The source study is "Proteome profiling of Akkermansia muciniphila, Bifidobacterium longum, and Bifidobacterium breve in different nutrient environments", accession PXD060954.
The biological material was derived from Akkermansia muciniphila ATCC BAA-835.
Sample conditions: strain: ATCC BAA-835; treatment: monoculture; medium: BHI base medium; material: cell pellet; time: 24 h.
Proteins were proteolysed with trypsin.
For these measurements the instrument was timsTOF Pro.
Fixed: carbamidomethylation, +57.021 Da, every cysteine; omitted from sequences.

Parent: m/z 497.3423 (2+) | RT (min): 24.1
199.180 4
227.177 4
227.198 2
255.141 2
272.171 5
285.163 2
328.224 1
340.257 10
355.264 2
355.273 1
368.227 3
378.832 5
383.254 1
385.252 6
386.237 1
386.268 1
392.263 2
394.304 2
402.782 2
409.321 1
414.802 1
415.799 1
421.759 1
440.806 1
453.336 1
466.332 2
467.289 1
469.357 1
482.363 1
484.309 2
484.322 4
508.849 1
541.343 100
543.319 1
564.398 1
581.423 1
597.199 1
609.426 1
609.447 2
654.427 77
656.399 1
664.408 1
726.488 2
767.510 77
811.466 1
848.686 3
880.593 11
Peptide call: ILLLGVLPR
Match confidence: confident, 99%
Lower-ranked matches: none found
Mass error: -4.6 ppm | Explained intensity: 86% | Bonds covered: 7 of 8 | Neutral mass: 992.670 Da | Order not shown by the fragments: P8-R9
Annotated peaks:
199.180 a2+
227.177 b2+
255.141 y2-NH3+
272.171 y2+
340.257 b3+
368.227 y3-NH3+
385.252 y3+
440.806 y8++
453.336 b4+
467.289 y4-NH3+
484.322 y4+
541.343 y5+
609.426 b6+
654.427 y6+
767.510 y7+
880.593 y8+